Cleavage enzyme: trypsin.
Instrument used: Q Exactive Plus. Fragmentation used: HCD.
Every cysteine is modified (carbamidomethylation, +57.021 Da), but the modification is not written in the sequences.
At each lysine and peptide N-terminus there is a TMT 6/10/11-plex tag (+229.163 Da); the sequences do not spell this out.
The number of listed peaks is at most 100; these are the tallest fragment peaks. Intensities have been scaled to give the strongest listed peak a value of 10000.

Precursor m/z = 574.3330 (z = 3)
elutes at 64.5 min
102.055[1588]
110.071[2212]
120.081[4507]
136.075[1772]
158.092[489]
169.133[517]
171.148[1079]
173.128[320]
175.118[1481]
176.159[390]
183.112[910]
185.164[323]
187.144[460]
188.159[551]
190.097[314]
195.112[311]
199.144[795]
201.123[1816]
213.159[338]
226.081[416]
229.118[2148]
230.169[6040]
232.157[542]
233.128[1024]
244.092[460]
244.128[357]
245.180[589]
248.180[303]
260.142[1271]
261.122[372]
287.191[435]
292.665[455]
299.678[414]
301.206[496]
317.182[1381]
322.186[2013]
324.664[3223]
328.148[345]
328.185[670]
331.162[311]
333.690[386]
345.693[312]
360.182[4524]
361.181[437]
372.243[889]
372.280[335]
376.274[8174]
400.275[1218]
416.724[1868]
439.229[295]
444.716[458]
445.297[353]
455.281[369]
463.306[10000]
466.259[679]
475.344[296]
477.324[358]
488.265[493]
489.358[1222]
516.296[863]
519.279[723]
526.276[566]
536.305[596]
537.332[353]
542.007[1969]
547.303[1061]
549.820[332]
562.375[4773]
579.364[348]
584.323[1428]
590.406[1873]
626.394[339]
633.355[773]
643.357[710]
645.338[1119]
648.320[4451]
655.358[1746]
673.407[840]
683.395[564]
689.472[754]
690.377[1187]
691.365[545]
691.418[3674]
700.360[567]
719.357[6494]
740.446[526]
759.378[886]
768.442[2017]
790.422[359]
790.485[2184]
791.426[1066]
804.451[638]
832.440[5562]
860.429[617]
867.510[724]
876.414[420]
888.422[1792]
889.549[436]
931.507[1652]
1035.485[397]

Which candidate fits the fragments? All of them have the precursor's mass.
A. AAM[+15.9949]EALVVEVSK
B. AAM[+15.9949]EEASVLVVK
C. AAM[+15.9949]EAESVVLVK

AAM[+15.9949]EALVVEVSK (A). Matching b and y ions: 14 for A, 7 for B and 8 for C.

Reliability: very high, 99%
Explained peaks:
m/z 102.055: imm E
m/z 230.169: tag ion
m/z 232.157: y2(2+)
m/z 301.206: b1
m/z 328.185: VVE internal
m/z 372.243: b2
m/z 376.274: y1
m/z 445.297: y2-H2O
m/z 455.281: b3-CH4SO
m/z 463.306: y2
m/z 519.279: b3
m/z 562.375: y3
m/z 584.323: b4-CH4SO
m/z 648.320: b4
m/z 655.358: b5-CH4SO
m/z 673.407: y4-H2O
m/z 691.365: a5
m/z 691.418: y4
m/z 719.357: b5
m/z 768.442: b6-CH4SO
m/z 790.485: y5
m/z 804.451: a6
m/z 832.440: b6
m/z 867.510: b7-CH4SO
m/z 889.549: y6
m/z 931.507: b7